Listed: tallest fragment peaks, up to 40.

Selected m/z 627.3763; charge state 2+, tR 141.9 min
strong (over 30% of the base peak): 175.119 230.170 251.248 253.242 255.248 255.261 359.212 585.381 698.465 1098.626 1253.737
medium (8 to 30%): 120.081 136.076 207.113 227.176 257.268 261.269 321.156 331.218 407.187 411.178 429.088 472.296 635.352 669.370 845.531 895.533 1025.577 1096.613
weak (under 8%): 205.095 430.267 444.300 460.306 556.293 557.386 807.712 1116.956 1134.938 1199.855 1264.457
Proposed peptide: [TMT6plex]-EIILFAYR (99%)
Mods: a TMT 6/10/11-plex tag on the N-terminus | Formula: C58[13C]4H97N12[15N]O14 | Calculated monoisotopic mass: 1252.7382 Da | Error: -0.2 ppm | Explained intensity: 48% | Precursor neutral mass: 1252.738 Da | Order not shown by the fragments: A6-Y7
Fragment matches:
- y1, 175.119
- y4, 556.293
- y5, 669.370
- y7, 895.533
- b1, 359.212
- b2, 472.296
- b3, 585.381
- b4, 698.465
- b5, 845.531
- y2-NH3, 321.156
- a1, 331.218
- a2, 444.300
- a3, 557.386
- precursor, 1253.737
- immonium F, 120.081
- immonium Y, 136.076
- intact tag, 230.170

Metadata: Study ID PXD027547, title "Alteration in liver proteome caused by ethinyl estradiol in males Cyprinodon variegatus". In terms of species, the sample is from Cyprinodon variegatus. Recorded for this sample: run type: fraction series; material: liver; sex: male; TMT mix: 5 ethinyl estradiol 100 ng/L pools and 5 solvent control (DMSO) pools; time: 7 days exposure. enzyme=trypsin. Analysis was carried out on LTQ Orbitrap Elite.